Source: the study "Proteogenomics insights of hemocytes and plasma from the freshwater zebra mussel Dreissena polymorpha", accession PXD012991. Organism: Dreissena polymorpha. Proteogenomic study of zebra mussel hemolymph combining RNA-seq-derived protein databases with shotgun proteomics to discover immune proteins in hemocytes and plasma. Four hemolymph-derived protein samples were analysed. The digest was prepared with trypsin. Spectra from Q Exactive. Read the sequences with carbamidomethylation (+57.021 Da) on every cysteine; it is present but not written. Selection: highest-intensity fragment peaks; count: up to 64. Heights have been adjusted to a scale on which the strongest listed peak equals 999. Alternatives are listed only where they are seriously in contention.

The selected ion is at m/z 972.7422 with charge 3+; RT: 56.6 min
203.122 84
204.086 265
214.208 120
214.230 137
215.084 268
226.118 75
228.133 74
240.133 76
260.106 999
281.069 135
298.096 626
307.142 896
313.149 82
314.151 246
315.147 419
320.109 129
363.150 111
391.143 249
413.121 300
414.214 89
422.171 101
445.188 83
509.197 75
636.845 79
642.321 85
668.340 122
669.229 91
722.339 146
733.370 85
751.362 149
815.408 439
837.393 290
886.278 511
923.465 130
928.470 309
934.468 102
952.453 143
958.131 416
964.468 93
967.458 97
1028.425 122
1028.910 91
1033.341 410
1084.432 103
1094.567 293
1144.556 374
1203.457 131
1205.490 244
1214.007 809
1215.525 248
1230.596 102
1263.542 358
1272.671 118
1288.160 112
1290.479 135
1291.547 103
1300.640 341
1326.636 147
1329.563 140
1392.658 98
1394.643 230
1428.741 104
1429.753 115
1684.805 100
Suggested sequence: AGMMVGSVQGHRDWNSGLFGCCSDCK, 0.90
PTMs: only the fixed ones
Chemical formula: C118H182N38O39S5
Theoretical neutral mass: 2915.2030 Da
Precursor mass error: +0.6 ppm
Protein match: Cornifelin (DPMN_054668, A0A9D4CQT2)
Taxon: Dreissena polymorpha
Assignments:
203.122 84 ?
204.086 265 ?
214.208 120 ?
214.230 137 ?
215.084 268 ?
226.118 75 ?
228.133 74 ?
240.133 76 ?
260.106 999 b3
281.069 135 ?
298.096 626 ?
307.142 896 y2
313.149 82 ?
314.151 246 ?
315.147 419 ?
320.109 129 int. GMM
363.150 111 a4
391.143 249 b4
413.121 300 ?
414.214 89 ?
422.171 101 y3
445.188 83 ?
509.197 75 y4
636.845 79 ?
642.321 85 ?
668.340 122 ?
669.229 91 y5
722.339 146 ?
733.370 85 ?
751.362 149 ?
815.408 439 ?
837.393 290 ?
886.278 511 y7
923.465 130 ?
928.470 309 ?
934.468 102 ?
952.453 143 ?
958.131 416 ?
964.468 93 ?
967.458 97 ?
1028.425 122 y17^2
1028.910 91 ?
1033.341 410 y8
1084.432 103 ?
1094.567 293 ?
1144.556 374 ?
1203.457 131 y10
1205.490 244 y21-NH3^2
1214.007 809 y21^2
1215.525 248 ?
1230.596 102 ?
1263.542 358 y22^2
1272.671 118 ?
1288.160 112 ?
1290.479 135 y11
1291.547 103 ?
1300.640 341 ?
1326.636 147 ?
1329.563 140 ?
1392.658 98 ?
1394.643 230 ?
1428.741 104 ?
1429.753 115 ?
1684.805 100 ?